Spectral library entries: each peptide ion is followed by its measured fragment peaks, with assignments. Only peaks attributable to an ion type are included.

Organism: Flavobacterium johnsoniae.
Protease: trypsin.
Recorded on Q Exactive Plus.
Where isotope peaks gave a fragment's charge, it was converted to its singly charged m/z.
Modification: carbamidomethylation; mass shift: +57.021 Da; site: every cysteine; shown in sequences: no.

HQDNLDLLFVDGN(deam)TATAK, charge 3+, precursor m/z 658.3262
```
147.112 : 23.3 [y1]
187.107 : 12.3 [y4-NH3 2+]
261.160 : 4.3 [LF internal]
319.196 : 16.0 [y3]
362.157 : 6.6 [b6 2+]
491.280 : 20.7 [y5]
663.327 : 36.8 [y7]
723.303 : 89.0 [b6]
760.352 : 10.4 [y8-H2O]
778.357 : 88.4 [y8]
836.387 : 100.0 [b7]
877.423 : 35.1 [y9]
949.468 : 74.8 [b8]
1024.494 : 34.2 [y10]
1096.541 : 16.0 [b9]
```
Chance of being right: 98%

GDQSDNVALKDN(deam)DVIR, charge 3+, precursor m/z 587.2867
```
145.061 : 14.4 [a2]
155.045 : 4.1 [b2-H2O]
173.056 : 26.3 [b2]
175.120 : 13.5 [y1]
230.077 : 6.9 [DN internal]
244.092 : 10.0 [DQ internal]
317.110 : 9.9 [SDN internal]
329.147 : 4.6 [DNV internal]
387.272 : 13.2 [y3]
487.272 : 10.9 [y8 2+]
502.303 : 26.5 [y4]
572.325 : 6.8 [y10 2+]
617.327 : 39.0 [y5]
629.341 : 9.9 [y11 2+]
732.355 : 65.8 [y6]
860.452 : 62.7 [y7]
973.538 : 25.6 [y8]
1044.572 : 80.6 [y9]
1372.708 : 24.2 [y12]
1459.743 : 100.0 [y13]
1570.770 : 35.7 [y14-NH3]
```
Chance of being right: 99%